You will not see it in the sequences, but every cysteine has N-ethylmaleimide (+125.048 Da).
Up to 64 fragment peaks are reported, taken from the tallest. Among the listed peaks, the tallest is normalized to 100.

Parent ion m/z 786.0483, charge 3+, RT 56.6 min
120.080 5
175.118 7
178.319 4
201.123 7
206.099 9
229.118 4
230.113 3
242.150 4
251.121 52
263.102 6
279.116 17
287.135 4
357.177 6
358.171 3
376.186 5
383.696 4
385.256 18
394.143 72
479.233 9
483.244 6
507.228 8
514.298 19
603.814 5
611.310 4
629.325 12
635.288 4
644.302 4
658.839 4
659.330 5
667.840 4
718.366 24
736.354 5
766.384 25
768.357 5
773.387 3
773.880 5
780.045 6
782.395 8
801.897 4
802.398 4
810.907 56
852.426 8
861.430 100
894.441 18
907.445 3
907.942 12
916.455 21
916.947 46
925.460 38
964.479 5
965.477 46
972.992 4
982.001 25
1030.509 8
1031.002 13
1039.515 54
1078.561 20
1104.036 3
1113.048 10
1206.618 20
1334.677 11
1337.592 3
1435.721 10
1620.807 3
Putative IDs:
1. MFDLQTGQTQQIAQHDEPIR	0.99
Formula: C100H158N30O34S | Precursor error: -2.0 ppm | Matched intensity: 95% | Bonds covered: 18 of 19
Annotated peaks: immonium F = 120.080, y1 = 175.118, internal DL-28 = 201.123, internal DL = 229.118, internal QT = 230.113, internal LQ = 242.150, a2 = 251.121, internal FD = 263.102, b2 = 279.116, internal QTG = 287.135, internal DLQ = 357.177, internal QTQ = 358.171, internal FDL = 376.186, y6(2+) = 383.696, y3 = 385.256, b3 = 394.143, a4 = 479.233, y8(2+) = 483.244, b4 = 507.228, y4 = 514.298, y10(2+) = 603.814, y5-18 = 611.310, y5 = 629.325, b5 = 635.288, y11-18(2+) = 658.839, y11-17(2+) = 659.330, y11(2+) = 667.840, y12(2+) = 718.366, y6 = 766.384, y13-18(2+) = 773.387, y13-17(2+) = 773.880, precursor-18(3+) = 780.045, y13(2+) = 782.395, y14-18(2+) = 801.897, y14-17(2+) = 802.398, y14(2+) = 810.907, y15-18(2+) = 852.426, y15(2+) = 861.430, y7 = 894.441, y16-18(2+) = 916.455, y16-17(2+) = 916.947, y16(2+) = 925.460, y8 = 965.477, y17-18(2+) = 972.992, y17(2+) = 982.001, y18-18(2+) = 1030.509, y18-17(2+) = 1031.002, y18(2+) = 1039.515, y9 = 1078.561, y19-18(2+) = 1104.036, y19(2+) = 1113.048, y10 = 1206.618, y11 = 1334.677, y12 = 1435.721, y14 = 1620.807

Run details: The study's record names Yarrowia lipolytica and Rhodotorula toruloides. Experimental condition: strain: IFO0880; material: cells; method: label-free data-dependent acquisition, Orbitrap Fusion Lumos. The proteins had been digested by trypsin. The method of fragmentation was HCD.